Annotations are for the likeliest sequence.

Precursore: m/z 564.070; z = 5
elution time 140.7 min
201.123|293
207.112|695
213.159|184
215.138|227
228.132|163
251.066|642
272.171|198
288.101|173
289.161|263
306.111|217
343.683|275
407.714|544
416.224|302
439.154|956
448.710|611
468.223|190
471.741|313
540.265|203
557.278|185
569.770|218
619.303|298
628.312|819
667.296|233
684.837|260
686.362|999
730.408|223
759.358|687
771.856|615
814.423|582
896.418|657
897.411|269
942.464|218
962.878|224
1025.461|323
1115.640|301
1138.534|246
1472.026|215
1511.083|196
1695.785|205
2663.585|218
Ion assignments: 557.278 y5, 628.312 y6 +A, 759.358 y7 +M, 896.418 y8 +H, 448.710 y8++, 1025.461 y9 +E, 1138.534 y10 +I, 569.770 y10++, 619.303 y11++ +V, 684.837 y12++ +M, 771.856 y14++ +SS, 201.123 b2 +SI, 288.101 int(MSS-H2O), 306.111 int(MSS), 686.362 int(PLRGFD)
Potential peptides:
1. SIPLRGFDQ[+0.9840]QMSSMVIEHMASHGTR | about even
2. SIPLRGFDQQ[+0.9840]MSSMVIEHMASHGTR | about even
3. SIPLRGFDQQMSSMVIEHMASHGTR with an M+1 precursor | less likely
Protein: Thioredoxin reductase 2, mitochondrial (TXNRD2, Q9NNW7); Species: Homo sapiens; Precursor neutral mass: 2815.314 Da

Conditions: Species sampled: Homo sapiens. Recorded for this sample: material: colon mucosa biopsy (sigmoid); clinical group: ulcerative colitis (non-inflamed tissue); method: nanoLC C18, Q Exactive Plus, positive DDA, label-free. The digest was prepared with trypsin. Frag. method: HCD.